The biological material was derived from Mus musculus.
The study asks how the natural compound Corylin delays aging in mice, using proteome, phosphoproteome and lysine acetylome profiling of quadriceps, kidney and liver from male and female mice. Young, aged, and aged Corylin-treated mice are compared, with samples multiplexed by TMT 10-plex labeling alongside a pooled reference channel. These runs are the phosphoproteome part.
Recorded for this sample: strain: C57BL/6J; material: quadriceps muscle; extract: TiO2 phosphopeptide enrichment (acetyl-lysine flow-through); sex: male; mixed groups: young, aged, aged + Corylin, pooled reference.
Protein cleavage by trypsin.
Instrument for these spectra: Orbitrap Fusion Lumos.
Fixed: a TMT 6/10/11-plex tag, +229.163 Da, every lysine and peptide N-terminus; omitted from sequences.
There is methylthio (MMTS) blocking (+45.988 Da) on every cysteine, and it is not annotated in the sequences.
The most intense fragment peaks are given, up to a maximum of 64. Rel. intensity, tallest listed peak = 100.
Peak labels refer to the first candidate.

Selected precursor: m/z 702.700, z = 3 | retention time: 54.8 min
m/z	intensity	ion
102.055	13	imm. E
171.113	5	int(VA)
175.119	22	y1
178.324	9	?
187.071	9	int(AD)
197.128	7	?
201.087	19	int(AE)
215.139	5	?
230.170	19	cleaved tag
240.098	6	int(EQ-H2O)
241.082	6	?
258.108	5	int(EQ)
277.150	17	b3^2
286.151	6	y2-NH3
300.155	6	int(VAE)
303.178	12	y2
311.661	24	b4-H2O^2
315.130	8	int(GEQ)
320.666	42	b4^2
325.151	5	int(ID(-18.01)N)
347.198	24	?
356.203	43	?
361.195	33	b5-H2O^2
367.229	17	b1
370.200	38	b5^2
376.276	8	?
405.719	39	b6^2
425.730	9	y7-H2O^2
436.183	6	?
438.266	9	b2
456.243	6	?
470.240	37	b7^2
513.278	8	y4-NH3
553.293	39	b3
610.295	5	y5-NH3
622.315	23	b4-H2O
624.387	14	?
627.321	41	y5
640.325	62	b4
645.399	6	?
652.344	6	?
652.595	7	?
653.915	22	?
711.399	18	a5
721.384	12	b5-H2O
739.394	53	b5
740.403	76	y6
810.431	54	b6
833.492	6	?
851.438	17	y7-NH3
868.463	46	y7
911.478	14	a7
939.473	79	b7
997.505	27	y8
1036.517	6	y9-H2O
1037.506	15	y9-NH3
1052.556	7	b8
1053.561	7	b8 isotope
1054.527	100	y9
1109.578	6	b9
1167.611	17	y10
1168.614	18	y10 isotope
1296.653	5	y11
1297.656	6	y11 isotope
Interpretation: HADSVAELGEQID(-18.01)NLQR
Confidence: 90%
Mods: dehydration on D13; Elemental formula: C86[13C]4H145N26[15N]O31; Monoisotopic mass: 2105.0704 Da; Share of listed intensity explained: 87%; Cleavages seen: 14 of 16; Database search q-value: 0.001; Neutral mass: 2105.078 Da; Order not shown by the fragments: D13-L15